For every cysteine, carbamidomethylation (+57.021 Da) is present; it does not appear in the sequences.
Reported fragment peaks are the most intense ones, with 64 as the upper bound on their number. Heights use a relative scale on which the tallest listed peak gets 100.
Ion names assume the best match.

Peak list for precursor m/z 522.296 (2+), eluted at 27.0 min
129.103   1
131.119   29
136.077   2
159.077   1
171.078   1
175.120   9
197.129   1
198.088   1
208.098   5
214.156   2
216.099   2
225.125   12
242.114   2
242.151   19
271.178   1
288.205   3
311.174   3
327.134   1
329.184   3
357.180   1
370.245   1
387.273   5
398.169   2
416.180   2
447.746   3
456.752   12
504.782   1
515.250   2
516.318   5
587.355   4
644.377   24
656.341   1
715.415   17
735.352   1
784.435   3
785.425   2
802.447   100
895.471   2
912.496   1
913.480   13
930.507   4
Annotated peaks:
175.120,y1 +R
288.205,y2 +I
387.273,y3 +V
516.318,y4 +E
587.355,y5 +A
644.377,y6 +G
715.415,y7 +A
802.447,y8 +S
930.507,y9 +Q
242.151,b2 +LQ
329.184,b3 +S
271.178,y2-NH3
370.245,y3-NH3
784.435,y8-H2O
785.425,y8-NH3
912.496,y9-H2O
913.480,y9-NH3
456.752,y9-H2O++
225.125,b2-NH3
311.174,b3-H2O
214.156,a2
159.077,int(SA)
198.088,int(QS-H2O)
216.099,int(QS)
357.180,int(GAEV)
Assignment: LQSAGAEVIR
Estimated confidence: near certain
Molecular formula: C44H78N14O15; Monoisotopic mass: 1042.5771 Da; Explained intensity: 82%; Protein: Talin-1 isoform X1 (LOC113499982, A0A7E5W6Y1); Location: 3057-3066

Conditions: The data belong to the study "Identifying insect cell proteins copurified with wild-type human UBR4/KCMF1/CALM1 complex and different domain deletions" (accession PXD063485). Species: Trichoplusia ni. The sample: strain: High Five cells; material: purified recombinant human UBR4/KCMF1/CALM1 complex with copurified insect proteins; extract: HisTrap affinity and size-exclusion purification. Enzyme used for proteolysis: trypsin. Acquisition: HCD on Orbitrap Exploris 480.